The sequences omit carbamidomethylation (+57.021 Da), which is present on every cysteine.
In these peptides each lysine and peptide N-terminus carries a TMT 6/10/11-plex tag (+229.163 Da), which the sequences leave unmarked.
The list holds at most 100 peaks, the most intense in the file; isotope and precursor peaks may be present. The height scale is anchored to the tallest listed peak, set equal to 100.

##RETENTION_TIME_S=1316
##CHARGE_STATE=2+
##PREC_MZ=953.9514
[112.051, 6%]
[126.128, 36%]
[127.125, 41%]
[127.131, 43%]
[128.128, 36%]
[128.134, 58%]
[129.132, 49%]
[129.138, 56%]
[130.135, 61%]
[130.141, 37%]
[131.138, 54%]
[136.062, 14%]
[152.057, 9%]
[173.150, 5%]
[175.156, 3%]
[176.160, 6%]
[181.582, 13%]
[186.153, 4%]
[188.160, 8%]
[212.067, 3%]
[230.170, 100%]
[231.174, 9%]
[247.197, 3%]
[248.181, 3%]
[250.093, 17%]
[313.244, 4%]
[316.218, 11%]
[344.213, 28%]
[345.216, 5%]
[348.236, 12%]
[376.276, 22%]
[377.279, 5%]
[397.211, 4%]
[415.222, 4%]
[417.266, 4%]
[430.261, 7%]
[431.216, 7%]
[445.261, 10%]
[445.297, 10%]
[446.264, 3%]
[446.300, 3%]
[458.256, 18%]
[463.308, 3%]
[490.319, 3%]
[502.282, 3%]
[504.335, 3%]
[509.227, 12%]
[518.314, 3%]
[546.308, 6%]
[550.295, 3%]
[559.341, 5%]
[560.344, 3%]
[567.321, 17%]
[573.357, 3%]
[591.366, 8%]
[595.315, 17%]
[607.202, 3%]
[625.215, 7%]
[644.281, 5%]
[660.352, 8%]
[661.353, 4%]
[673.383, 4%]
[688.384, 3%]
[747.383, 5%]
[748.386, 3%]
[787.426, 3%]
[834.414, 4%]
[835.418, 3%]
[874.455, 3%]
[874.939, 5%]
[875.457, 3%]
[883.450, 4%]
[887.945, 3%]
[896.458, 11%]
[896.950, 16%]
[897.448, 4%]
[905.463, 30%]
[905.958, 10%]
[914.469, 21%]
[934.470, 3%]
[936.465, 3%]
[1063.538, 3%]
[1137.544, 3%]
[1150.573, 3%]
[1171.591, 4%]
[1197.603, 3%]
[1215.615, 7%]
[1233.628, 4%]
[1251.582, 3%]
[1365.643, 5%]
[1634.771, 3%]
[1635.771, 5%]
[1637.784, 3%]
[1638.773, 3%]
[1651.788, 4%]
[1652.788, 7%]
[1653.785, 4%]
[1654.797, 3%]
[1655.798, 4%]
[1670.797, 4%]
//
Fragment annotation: 376.276 y1 +K | 344.213 b1 +N | 445.261 b2 +T | 546.308 b3 +T | 660.352 b4 +N | 747.383 b5 +S | 834.414 b6 +S | 445.297 y2-H3PO4 | 559.341 y3-H3PO4 | 673.383 y4-H3PO4 | 787.426 y5-H3PO4 | 874.455 y6-H3PO4 | 316.218 a1 | 417.266 a2 | 518.314 a3 | 230.170 whole tag | 126.128 reporter ion | 127.125 reporter ion | 127.131 reporter ion | 128.128 reporter ion | 128.134 reporter ion | 129.132 reporter ion | 129.138 reporter ion | 130.135 reporter ion | 130.141 reporter ion | 131.138 reporter ion | 231.174 whole tag 13C | 345.216 b1 13C | 377.279 y1 13C | 446.264 b2 13C | 446.300 y2-H3PO4 13C | 560.344 y3-H3PO4 13C | 661.353 b4 13C | 748.386 b5 13C | 835.418 b6 13C
Suggested sequence: NTTNSSTSNNNS[+79.9663]K, confident
Theoretical neutral mass: 1905.8835 Da | Mass error: +2.5 ppm | Bond coverage: 7 of 12 | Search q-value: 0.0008 | Precursor neutral mass: 1905.888 Da

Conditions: Taxonomy: Plasmodium falciparum 3D7. Sample details: strain: 3D7 DiCre PP7-HA:loxP; material: schizonts (saponin-lysed parasite pellet); medium: RPMI 1640 with Albumax II in human erythrocytes; extract: SMOAC phosphopeptide enrichment, basic reversed-phase fractionation; tmt channels: vehicle (DMSO) vs rapamycin-induced PP7 disruption, 5 each; fraction: fraction 4. The protein sample was treated with trypsin for digestion. Tandem mass spectra were obtained on Orbitrap Eclipse by means of HCD fragmentation.